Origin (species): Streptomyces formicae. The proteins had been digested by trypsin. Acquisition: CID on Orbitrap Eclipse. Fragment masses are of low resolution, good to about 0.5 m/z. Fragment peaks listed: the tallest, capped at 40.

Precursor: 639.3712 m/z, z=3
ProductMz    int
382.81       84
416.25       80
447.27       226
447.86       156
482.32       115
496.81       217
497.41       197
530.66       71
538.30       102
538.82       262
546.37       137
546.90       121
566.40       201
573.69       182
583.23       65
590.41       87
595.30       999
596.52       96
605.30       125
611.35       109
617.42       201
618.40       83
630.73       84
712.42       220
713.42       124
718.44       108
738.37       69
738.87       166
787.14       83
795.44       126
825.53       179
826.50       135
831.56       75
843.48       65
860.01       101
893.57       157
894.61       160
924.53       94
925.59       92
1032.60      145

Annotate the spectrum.
447.27 (a2 or b6 2+); 482.32 (y4); 496.81 (b7 2+); 546.37 (b3 or b8 2+); 611.35 (y5); 617.42 (b4); 618.40 (b4 isotope); 712.42 (y6); 713.42 (y6 isotope); 825.53 (y7); 843.48 (b13 2+); 893.57 (b6); 924.53 (y8)

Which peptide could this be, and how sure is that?
(+304.21)-AVAAFEVVLTEHLGR, probability 0.99

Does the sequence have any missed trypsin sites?
Missed cleavages: none.

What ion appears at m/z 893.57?
m/z 893.57 is identified as b6, representing the first 6 residues (AVAAFE), charge 1+.

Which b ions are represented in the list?
b4, b6, b7 and b13.